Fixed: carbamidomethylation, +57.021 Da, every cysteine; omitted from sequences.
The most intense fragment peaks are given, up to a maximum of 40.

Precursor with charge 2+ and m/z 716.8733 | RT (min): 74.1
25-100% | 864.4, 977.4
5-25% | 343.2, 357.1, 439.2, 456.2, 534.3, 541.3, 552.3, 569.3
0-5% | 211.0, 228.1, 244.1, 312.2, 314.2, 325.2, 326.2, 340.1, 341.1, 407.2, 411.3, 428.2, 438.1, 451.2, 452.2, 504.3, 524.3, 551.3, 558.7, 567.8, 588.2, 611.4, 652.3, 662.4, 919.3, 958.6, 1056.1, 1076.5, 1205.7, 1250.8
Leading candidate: LNEVLPDSTTSTR
Estimated confidence: good, 90%
Mods: none; Monoisotopic mass: 1431.7205 Da; Mass error: +8.0 ppm; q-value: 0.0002; Order not shown by the fragments: L1-N2, P6-D7, S8-R13
What each peak is:
211.0: b2-17
228.1: b2
340.1: b3-17
357.1: b3
428.2: a4
439.2: b4-17
456.2: b4
541.3: a5
551.3: b5-18
552.3: b5-17
569.3: b5
652.3: y6
864.4: y8
977.4: y9
1076.5: y10

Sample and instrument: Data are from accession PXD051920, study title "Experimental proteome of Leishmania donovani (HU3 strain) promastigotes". Sample: Leishmania donovani. Sample details: strain: HU3; material: promastigote cells; time: mid-logarithmic growth phase; medium: RPMI with 10% fetal bovine serum and hemin. The digest was prepared with trypsin. Note that the instrument was LTQ Orbitrap Velos. Fragment masses are of low resolution, good to about 0.5 m/z.